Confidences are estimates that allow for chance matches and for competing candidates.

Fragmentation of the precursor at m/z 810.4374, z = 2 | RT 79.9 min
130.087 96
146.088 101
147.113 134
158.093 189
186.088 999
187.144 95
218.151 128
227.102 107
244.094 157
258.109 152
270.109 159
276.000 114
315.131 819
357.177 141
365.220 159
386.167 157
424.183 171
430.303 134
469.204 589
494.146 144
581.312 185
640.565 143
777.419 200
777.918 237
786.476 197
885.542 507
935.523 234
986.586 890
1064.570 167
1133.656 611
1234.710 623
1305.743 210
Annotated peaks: 147.113 [y_1 +K] | 218.151 [y_2 +A] | 430.303 [y_4 +VL] | 786.476 [y_7 +QLD] | 885.542 [y_8 +V] | 986.586 [y_9 +T] | 1133.656 [y_10 +F] | 1234.710 [y_11 +T] | 1305.743 [y_12 +A] | 186.088 [b_2 +(cam)-AG] | 315.131 [b_3 +E] | 386.167 [b_4 +A] | 130.087 [y_1-NH3] | 469.204 [b_5-H2O] | 158.093 [a_2] | 258.109 [int GEA] | 357.177 [int QLD]
Best match: (cam)-AGEATFTVQLDVLAK
Estimated probability: 70%
Alternative assignments: -
Precursor neutral mass: 1618.860 Da

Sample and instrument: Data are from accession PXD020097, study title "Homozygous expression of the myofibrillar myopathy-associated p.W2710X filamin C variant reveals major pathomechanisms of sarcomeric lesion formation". The sample was sourced from Mus musculus. The sample: material: soleus muscle fiber sarcoplasm, laser-microdissected; extract: tryptic digest. The digesting enzyme was trypsin. Mass spectrometer used: Q Exactive.